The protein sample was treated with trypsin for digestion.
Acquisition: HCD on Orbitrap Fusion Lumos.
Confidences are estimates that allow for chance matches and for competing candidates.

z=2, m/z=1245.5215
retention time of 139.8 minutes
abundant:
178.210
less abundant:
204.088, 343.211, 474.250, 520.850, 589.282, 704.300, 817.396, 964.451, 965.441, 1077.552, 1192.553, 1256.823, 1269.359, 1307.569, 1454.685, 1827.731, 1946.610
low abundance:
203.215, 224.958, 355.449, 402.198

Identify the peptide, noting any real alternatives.
- LGTM[Oxidation]DEEEDFDDLFLDDMPAR [high]

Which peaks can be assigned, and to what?
| m/z | ion |
|---|---|
| 474.25 | y4 |
| 964.45 | y8 |
| 1454.69 | y12 |
| 589.28 | y5 |
| 1077.55 | y9 |
| 343.21 | y3 |
| 704.30 | y6 |
| 817.40 | y7 |
| 1307.57 | y11 |
| 1192.55 | y10 |

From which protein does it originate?
Complement C3 (LOC714514, A0A5F7ZKP5), residues 838 to 858.